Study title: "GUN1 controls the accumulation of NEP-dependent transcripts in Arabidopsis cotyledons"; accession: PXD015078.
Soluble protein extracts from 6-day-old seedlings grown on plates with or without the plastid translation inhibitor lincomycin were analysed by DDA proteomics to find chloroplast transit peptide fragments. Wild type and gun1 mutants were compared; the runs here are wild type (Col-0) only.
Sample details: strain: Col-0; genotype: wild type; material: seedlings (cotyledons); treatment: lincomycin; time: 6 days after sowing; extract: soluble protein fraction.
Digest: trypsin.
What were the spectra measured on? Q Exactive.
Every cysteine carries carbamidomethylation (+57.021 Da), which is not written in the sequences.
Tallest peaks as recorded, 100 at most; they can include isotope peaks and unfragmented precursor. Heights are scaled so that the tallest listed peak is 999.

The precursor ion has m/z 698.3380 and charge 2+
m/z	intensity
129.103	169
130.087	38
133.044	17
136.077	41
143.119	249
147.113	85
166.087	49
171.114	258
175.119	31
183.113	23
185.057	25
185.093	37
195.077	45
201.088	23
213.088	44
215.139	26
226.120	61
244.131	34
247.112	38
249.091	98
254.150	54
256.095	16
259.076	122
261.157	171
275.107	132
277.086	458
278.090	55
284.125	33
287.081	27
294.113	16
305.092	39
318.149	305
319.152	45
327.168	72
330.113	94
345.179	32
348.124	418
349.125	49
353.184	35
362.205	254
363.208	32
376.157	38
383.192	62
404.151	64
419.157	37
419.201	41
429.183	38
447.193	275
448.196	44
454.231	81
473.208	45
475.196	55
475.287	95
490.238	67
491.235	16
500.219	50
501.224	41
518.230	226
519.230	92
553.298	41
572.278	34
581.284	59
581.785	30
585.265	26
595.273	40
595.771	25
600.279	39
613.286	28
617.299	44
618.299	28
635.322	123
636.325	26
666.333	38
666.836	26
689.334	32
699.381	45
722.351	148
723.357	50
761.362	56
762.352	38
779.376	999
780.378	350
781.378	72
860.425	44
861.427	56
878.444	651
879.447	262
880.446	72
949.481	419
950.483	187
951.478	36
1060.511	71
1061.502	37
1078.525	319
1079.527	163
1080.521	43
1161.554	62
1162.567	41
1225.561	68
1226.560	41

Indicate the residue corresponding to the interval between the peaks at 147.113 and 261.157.
The two peaks differ by 114.044; this matches asparagine (N), residue mass 114.043.

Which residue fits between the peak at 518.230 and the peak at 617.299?
The gap amounts to 99.069; the matching residue is valine (V) at residue mass 99.068.

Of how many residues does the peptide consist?
13 residues long.

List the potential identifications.
AVM(ox)EAVGSCLTNK, almost certain

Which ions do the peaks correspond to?
129.103: y1-H2O | 130.087: y1-NH3 | 133.044: Imm-C(cam) | 143.119: a2 | 147.113: y1 | 171.114: b2 | 201.088: int EA | 215.139: int LT | 244.131: y2-NH3 | 247.112: int VM(ox) | 249.091: int M(ox)E-CO | 254.150: b3-CH4SO | 259.076: int M(ox)E-H2O | 261.157: y2 | 277.086: int M(ox)E | 278.090: int M(ox)E isotope | 287.081: int GSC-H2O | 305.092: int GSC | 318.149: b3 | 319.152: b3 isotope | 330.113: int M(ox)EA-H2O | 345.179: y3-NH3 | 348.124: int M(ox)EA | 349.125: int M(ox)EA isotope | 362.205: y3 | 363.208: y3 isotope | 376.157: int VM(ox)E | 383.192: b4-CH4SO | 419.201: a4 | 429.183: b4-H2O | 447.193: b4 | 448.196: b4 isotope | 454.231: b5-CH4SO | 475.287: y4 | 490.238: a5 | 500.219: b5-H2O | 518.230: b5 | 519.230: b5 isotope | 553.298: b6-CH4SO | 581.284: y11-CH4SO++ | 581.785: y11-CH4SO++ isotope | 613.286: y11++ | 617.299: b6 | 618.299: b6 isotope | 635.322: y5 | 636.325: y5 isotope | 666.333: precursor-CH4SO++ | 666.836: precursor-CH4SO++ isotope | 689.334: precursor-H2O++ | 722.351: y6 | 723.357: y6 isotope | 762.352: y7-NH3 | 779.376: y7 | 780.378: y7 isotope | 781.378: y7 2nd isotope | 860.425: y8-H2O | 878.444: y8 | 879.447: y8 isotope | 880.446: y8 2nd isotope | 949.481: y9 | 950.483: y9 isotope | 951.478: y9 2nd isotope | 1060.511: y10-H2O | 1078.525: y10 | 1079.527: y10 isotope | 1080.521: y10 2nd isotope | 1225.561: y11 | 1226.560: y11 isotope

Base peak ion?
Peak at m/z 779.376, assigned y7: the last 7 residues (GSCLTNK), charge 1+.

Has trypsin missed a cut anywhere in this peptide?
No, none.

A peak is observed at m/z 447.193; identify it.
The identity of the m/z 447.193 peak is b4: the first 4 residues (AVME), charge 1+.

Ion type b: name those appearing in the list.
b2, b3, b4, b5 and b6.